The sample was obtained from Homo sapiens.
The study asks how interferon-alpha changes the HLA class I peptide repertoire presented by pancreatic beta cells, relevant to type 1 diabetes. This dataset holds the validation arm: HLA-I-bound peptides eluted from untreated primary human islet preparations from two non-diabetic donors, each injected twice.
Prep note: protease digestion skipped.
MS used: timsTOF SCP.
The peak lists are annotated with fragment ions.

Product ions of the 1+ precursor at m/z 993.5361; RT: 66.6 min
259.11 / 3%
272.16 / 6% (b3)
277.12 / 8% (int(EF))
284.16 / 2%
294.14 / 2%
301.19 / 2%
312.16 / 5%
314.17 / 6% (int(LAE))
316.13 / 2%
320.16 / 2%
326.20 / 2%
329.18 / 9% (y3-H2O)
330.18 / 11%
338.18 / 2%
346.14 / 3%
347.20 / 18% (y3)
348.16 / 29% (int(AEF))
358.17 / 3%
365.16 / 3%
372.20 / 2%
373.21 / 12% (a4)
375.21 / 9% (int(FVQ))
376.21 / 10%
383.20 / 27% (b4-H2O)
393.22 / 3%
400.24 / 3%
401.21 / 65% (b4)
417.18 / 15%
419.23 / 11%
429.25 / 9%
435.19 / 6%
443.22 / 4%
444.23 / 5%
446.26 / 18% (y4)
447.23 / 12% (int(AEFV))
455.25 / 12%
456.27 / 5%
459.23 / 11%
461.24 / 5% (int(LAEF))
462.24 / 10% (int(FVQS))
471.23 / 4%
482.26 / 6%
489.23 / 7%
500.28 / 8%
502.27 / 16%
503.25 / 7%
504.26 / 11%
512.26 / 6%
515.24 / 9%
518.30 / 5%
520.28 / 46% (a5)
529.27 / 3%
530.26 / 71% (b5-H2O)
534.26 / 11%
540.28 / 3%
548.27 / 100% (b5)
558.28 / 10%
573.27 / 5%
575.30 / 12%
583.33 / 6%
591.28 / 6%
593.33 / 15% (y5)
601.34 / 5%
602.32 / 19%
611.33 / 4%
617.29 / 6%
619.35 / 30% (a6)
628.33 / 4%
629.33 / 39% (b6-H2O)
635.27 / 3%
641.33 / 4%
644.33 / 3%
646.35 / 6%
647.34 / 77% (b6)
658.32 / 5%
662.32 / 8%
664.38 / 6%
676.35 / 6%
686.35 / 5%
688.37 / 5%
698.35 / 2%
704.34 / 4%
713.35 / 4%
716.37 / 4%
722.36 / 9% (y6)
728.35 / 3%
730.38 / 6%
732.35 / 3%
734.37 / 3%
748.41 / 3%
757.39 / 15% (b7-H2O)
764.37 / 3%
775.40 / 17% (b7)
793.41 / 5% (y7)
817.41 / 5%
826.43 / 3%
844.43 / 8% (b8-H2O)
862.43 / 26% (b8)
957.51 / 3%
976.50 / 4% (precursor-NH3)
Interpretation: SLAEFVQSL
Confidence: near certain, 99%
Alternative assignments: none
Modified residues: none | Chemical formula: C45H72N10O15 | Monoisotopic mass: 992.5179 Da | Precursor error: +11.0 ppm | Share of listed intensity explained: 63% | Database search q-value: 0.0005 | From protein: Ubiquitin carboxyl-terminal hydrolase 7 (USP7, Q93009) | Taxon: Homo sapiens | Neutral mass: 992.529 Da